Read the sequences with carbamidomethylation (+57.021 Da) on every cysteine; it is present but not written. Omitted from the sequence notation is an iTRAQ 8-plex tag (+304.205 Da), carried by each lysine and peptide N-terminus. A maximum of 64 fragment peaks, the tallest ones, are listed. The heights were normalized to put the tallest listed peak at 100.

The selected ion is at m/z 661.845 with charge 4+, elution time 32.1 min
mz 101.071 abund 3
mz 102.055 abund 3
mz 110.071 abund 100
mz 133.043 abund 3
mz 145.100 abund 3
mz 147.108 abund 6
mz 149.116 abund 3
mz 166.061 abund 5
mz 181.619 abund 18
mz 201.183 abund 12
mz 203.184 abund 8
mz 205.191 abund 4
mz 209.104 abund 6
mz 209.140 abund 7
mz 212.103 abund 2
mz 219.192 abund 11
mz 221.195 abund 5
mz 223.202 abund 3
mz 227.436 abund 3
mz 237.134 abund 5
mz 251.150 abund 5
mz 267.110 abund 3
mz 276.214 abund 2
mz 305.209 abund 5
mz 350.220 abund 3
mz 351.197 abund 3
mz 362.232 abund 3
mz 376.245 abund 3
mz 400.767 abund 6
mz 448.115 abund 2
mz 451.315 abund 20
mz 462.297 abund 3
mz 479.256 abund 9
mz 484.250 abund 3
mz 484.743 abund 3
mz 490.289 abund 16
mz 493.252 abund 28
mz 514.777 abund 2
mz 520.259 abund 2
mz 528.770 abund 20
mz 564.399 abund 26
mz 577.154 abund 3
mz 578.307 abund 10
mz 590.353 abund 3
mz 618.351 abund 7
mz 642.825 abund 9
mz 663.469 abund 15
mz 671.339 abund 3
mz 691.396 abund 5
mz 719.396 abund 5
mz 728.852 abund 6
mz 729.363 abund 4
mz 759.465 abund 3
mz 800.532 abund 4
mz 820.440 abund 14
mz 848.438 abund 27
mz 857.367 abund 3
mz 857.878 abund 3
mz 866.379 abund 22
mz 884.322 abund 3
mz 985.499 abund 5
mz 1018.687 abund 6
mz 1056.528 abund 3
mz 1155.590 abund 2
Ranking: unassigned
Precursor neutral mass: 2643.351 Da

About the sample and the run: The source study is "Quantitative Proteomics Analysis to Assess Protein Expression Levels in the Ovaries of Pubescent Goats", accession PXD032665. The material is from Capra hircus. Conditions of this sample: strain: Anhui white goat; material: ovary; itraq mix: prepubertal and pubertal ovaries. Digestion of the proteins employed trypsin. These spectra were measured on Q Exactive HF.